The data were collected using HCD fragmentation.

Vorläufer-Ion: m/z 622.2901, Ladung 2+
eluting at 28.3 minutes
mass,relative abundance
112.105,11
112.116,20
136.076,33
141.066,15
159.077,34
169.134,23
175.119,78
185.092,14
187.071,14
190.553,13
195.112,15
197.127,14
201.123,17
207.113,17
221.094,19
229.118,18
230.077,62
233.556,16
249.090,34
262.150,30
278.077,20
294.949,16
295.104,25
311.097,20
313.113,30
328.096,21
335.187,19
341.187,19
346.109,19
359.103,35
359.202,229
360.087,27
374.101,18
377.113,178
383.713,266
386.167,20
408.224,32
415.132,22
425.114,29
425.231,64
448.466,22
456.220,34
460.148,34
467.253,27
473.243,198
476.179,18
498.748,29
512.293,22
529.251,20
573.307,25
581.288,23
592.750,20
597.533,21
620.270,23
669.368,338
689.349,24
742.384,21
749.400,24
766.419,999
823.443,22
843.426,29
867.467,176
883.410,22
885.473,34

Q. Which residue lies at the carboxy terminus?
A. Arginine, written R.

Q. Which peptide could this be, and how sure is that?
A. NDM(ox)TPPVNPSR (99%)

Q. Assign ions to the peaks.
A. 766.419 is y7; 669.368 is y6; 383.713 is y7^2+; 359.202 is y3; 473.243 is y4; 377.113 is b3; 867.467 is y8; 175.119 is y1; 425.231 is y8-18^2+; 230.077 is b2; 359.103 is b3-18; 460.148 is b4-18; 456.220 is y4-17; 249.090 is int M(ox)T; 408.224 is int PPVN; 262.150 is y2; 313.113 is b3-64; 498.748 is y9-18^2+; 360.087 is b3-17; 749.400 is y7-17; 169.134 is int PV-28; 335.187 is y6^2+; 221.094 is int M(ox)T-28; 195.112 is int PP; 185.092 is int PS; 197.127 is int PV

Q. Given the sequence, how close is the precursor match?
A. Using the theoretical m/z of 622.2904, one obtains an error of -0.5 ppm.